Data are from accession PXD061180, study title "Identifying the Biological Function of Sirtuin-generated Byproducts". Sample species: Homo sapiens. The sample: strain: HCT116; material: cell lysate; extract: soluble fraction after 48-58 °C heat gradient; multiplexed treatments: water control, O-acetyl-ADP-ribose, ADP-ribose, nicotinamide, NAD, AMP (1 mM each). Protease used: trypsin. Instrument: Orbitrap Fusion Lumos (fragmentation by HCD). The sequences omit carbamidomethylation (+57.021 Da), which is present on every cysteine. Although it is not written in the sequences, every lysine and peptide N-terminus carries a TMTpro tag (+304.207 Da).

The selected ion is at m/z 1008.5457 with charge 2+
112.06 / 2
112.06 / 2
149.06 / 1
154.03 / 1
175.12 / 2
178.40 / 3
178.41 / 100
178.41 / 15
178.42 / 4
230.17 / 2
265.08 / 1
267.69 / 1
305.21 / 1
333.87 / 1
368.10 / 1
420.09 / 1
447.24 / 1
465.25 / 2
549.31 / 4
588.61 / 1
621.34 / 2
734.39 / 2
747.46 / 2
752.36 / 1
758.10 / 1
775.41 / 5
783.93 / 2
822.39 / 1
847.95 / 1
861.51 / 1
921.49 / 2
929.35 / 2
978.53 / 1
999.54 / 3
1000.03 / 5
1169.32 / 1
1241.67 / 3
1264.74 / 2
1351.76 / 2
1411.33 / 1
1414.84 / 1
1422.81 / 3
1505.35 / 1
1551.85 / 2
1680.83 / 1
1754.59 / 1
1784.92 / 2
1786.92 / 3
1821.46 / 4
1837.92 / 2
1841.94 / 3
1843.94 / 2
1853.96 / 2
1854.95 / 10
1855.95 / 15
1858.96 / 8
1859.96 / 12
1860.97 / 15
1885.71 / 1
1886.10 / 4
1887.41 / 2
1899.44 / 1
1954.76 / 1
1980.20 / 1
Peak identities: 175.12 = y1; 549.31 = y4; 775.41 = y6; 1264.74 = y8; 1351.76 = y9; 1422.81 = y10; 1551.85 = y11; 465.25 = b1; 752.36 = b4; 1241.67 = b6; 621.34 = b6++; 734.39 = b8++; 783.93 = b9++; 847.95 = b10++; 921.49 = b11++; 999.54 = prec-H2O++; 1000.03 = prec-NH3++; 305.21 = intact tag
Peptide call: CEASGKPEVQFR (confidence 0.90)
Monoisotopic mass: 2015.0755 Da | Protein match: Neural cell adhesion molecule L1 (L1CAM, P32004) | Organism: Homo sapiens | Measured neutral mass: 2015.077 Da | Stretches of unproven order: G5-K6, P7-E8